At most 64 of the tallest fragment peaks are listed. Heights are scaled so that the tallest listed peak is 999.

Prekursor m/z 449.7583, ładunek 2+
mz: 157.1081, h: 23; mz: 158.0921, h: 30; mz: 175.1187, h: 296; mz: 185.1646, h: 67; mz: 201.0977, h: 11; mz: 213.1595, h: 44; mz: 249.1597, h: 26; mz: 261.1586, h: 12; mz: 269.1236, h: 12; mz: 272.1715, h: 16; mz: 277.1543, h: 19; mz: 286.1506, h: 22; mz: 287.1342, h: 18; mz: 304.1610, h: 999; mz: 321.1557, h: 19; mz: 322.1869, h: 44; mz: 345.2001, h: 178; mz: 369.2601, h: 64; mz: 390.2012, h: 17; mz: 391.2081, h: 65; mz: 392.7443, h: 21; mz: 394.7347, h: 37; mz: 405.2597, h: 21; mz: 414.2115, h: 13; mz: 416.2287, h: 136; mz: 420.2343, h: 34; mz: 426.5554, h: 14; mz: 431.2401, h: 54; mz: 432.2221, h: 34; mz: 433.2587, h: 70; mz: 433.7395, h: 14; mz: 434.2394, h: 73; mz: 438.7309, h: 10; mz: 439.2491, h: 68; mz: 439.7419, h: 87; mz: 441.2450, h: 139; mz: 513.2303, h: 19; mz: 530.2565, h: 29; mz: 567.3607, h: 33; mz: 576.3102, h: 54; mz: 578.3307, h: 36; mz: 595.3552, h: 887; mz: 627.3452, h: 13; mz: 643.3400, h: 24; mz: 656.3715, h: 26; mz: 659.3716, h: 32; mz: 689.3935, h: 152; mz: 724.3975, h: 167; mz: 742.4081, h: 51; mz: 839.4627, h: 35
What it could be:
- RVLPEER (prob. 98%)
Elemental formula: C38H67N13O12; Precursor error: -1.3 ppm; Intensity explained: 68%; Bond coverage: 5 of 6; Measured neutral mass: 897.502 Da
Fragment matches: y1-H2O = 157.1081, y1-NH3 = 158.0921, y1 = 175.1187, VL-CO internal = 185.1646, VL internal = 213.1595, y2-H2O = 286.1506, y2-NH3 = 287.1342, y2 = 304.1610, b3 = 369.2601, precursor-NH3++ = 441.2450, y4-NH3 = 513.2303, y4 = 530.2565, a5 = 567.3607, b5-NH3 = 578.3307, b5 = 595.3552, y5 = 643.3400, b6 = 724.3975, y6 = 742.4081

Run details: Peptides were produced with trypsin as the protease. MS2 spectra: CID, acquired on LTQ Orbitrap Velos.